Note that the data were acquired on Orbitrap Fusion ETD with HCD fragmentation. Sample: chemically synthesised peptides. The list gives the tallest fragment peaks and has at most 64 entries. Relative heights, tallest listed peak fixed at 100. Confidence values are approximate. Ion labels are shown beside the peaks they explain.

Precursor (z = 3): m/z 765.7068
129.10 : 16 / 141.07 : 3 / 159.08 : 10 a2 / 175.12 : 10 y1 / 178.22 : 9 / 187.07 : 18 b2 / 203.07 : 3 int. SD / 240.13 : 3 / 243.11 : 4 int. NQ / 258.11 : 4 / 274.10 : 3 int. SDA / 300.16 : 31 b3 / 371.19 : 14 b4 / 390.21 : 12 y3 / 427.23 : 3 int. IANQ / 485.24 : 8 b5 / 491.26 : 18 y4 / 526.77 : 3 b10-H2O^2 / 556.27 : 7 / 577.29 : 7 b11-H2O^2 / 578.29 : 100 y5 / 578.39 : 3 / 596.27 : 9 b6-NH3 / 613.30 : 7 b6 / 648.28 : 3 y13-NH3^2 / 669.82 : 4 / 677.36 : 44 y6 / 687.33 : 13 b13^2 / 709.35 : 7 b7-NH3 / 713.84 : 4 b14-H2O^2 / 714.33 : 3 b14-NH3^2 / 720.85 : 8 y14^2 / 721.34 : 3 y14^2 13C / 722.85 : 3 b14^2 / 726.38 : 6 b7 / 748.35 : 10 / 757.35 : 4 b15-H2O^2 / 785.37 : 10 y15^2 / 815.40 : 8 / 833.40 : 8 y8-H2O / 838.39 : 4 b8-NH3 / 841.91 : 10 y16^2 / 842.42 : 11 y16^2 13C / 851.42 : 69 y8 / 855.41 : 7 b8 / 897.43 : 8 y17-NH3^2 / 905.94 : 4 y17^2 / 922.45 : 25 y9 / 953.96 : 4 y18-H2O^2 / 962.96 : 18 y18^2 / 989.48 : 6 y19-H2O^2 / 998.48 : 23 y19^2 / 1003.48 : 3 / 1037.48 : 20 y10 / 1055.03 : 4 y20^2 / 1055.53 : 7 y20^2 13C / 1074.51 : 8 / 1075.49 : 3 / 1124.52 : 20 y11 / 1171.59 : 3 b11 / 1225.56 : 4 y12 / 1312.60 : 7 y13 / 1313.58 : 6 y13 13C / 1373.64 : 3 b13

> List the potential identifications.
GEIANQLEKSTSDASSVSTSQR [99%]

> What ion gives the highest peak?
m/z 578.29, ion y5, the last 5 residues (STSQR), charge 1+.